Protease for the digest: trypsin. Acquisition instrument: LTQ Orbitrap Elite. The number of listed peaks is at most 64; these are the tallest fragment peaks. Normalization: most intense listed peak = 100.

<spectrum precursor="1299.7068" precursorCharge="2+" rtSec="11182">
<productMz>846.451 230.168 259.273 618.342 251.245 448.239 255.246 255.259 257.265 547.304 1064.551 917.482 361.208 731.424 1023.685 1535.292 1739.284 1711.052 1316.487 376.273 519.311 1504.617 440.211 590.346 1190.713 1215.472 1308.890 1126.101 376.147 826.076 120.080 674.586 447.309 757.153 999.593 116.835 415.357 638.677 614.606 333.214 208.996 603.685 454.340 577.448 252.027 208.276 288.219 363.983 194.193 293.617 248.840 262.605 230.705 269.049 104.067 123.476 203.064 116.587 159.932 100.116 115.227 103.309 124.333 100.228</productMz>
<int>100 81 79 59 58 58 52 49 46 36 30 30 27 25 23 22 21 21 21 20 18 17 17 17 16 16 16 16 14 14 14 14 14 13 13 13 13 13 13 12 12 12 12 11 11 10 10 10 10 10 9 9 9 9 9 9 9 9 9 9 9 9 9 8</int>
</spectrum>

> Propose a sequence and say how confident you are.
(+229.16)-MSVAIN(+0.98)AFTVTAYPDINIAK(+229.16)
Assignment confidence: almost certain

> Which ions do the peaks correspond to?
120.080: Imm-F, 230.168: cleaved tag, 333.214: a1, 361.208: b1, 376.147: YPD internal, 376.273: y1, 440.211: PDIN internal, 447.309: y2, 448.239: b2, 519.311: a3, 547.304: b3, 590.346: a4, 618.342: b4, 731.424: b5, 846.451: b6, 917.482: b7, 999.593: y7, 1064.551: b8

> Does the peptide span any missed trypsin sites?
Count: 0.

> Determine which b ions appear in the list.
b1, b2, b3, b4, b5, b6, b7 and b8.

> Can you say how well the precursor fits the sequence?
The calculated m/z is 1299.7163, so the error is -7.3 ppm.

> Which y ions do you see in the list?
y1, y2 and y7.